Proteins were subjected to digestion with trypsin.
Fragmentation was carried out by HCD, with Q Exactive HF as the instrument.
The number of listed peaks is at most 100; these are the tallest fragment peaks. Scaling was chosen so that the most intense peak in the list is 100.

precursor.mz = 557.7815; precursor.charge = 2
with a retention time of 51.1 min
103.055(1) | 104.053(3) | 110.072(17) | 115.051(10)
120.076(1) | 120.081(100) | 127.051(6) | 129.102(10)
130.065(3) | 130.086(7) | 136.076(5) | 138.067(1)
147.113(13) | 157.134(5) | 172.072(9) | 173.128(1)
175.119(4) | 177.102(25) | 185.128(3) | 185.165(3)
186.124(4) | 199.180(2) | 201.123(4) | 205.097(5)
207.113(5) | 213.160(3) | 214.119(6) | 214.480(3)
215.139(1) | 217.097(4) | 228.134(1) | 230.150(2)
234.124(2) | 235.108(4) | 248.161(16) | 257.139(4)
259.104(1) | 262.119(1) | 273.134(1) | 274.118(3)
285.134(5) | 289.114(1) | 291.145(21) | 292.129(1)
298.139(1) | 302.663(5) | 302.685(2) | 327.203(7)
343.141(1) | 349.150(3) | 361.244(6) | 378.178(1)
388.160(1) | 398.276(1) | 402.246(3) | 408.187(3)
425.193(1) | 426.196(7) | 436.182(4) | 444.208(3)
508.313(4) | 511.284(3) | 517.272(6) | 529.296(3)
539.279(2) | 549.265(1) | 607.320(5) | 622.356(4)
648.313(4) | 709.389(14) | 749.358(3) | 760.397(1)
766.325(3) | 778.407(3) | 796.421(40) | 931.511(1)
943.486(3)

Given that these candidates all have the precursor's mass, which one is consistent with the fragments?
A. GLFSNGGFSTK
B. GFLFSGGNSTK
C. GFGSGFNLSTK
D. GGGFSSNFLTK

Best fit: D

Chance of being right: 99%
Interpreted peaks:
147.113	y1
248.161	y2
361.244	y3
508.313	y4
622.356	y5
709.389	y6
796.421	y7
943.486	y8
115.051	b2
172.072	b3
129.102	y1-H2O
130.086	y1-NH3
230.150	y2-H2O
778.407	y7-H2O
388.160	b5-H2O
549.265	precursor-NH3^2+
177.102	GF-CO internal
205.097	GF internal
207.113	FS-CO internal
215.139	LT internal
217.097	FS-H2O internal
234.124	NF-CO internal
235.108	FS internal
262.119	NF internal
274.118	GFS-H2O internal
289.114	SSN internal
292.129	GFS internal
349.150	SNF internal
436.182	FSSN internal
120.081	F immonium